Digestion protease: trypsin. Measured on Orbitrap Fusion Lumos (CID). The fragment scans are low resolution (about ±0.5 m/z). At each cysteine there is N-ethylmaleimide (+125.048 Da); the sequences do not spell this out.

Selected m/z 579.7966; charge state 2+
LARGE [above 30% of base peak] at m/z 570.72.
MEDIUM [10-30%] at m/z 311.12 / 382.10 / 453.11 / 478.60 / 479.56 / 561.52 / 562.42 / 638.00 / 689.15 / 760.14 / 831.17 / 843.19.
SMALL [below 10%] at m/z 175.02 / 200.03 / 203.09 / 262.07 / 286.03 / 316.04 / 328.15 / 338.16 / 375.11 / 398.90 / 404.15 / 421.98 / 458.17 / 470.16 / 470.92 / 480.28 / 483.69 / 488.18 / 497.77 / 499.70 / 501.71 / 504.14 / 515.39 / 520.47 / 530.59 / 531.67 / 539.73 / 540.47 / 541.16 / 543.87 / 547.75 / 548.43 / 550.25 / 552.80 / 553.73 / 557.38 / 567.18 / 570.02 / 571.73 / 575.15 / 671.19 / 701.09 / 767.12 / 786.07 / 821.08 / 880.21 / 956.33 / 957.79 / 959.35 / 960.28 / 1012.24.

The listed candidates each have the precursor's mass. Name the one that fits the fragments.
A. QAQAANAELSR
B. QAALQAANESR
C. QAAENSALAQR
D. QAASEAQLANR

Pick A, QAQAANAELSR. Number of matched b and y ions: 15 for A, 6 for B, 5 for C and 5 for D.

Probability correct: 0.99
Peak assignments: 570.72 is precursor-H2O++ | 689.15 is y(6) | 382.10 is b(4)-NH3 | 760.14 is y(7) | 453.11 is b(5)-NH3 | 311.12 is b(3)-NH3 | 831.17 is y(8) | 504.14 is y(4) | 375.11 is y(3) | 470.16 is b(5) | 956.33 is a(10) | 959.35 is y(9) | 767.12 is b(8)-NH3 | 262.07 is y(2) | 480.28 is y(9)++ | 575.15 is y(5) | 671.19 is y(6)-H2O | 567.18 is b(6)-NH3 | 200.03 is b(2) | 880.21 is b(9)-NH3 | 328.15 is b(3) | 175.02 is y(1) | 960.28 is y(9) isotope